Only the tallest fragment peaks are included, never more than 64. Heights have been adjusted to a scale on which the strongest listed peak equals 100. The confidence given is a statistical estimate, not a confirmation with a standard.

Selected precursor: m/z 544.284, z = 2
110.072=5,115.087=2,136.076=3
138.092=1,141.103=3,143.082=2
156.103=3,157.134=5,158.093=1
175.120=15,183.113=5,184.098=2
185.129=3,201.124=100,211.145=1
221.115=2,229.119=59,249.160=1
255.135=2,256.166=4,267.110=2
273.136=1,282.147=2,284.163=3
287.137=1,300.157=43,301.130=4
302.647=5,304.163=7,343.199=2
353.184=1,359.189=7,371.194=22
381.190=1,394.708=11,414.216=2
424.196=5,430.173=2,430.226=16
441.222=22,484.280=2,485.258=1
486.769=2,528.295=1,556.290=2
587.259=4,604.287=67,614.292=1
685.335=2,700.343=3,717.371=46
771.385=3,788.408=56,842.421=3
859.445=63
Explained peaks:
201.124	a2
604.287	y4
859.445	y7
229.119	b2
788.408	y6
717.371	y5
300.157	b3
441.222	y3
371.194	b4
430.226	y7^2
175.120	y1
394.708	y6^2
359.189	y5^2
304.163	y2
302.647	y4^2
424.196	y3-NH3
157.134	LA-CO internal
110.072	H immonium
301.130	YH internal
256.166	LAA internal
587.259	y4-NH3
842.421	y7-NH3
771.385	y6-NH3
136.076	Y immonium
185.129	LA internal
700.343	y5-NH3
115.087	AA-CO internal
143.082	AA internal
267.110	HE internal
430.173	YHE internal
282.147	b3-H2O
486.769	y8^2
484.280	b5
414.216	IYH internal
343.199	a4
273.136	YH-CO internal
353.184	b4-H2O
158.093	y1-NH3
287.137	y2-NH3
Possible peptides:
1) DLAAIYHER: 99%
Modifications: none
Elemental formula: C48H74N14O15
Monoisotopic mass: 1086.5458 Da
Bonds covered: 8 of 8
Organism: Homo sapiens
Measured neutral mass: 1086.553 Da

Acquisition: The sample was obtained from Homo sapiens. Fragmentation = HCD.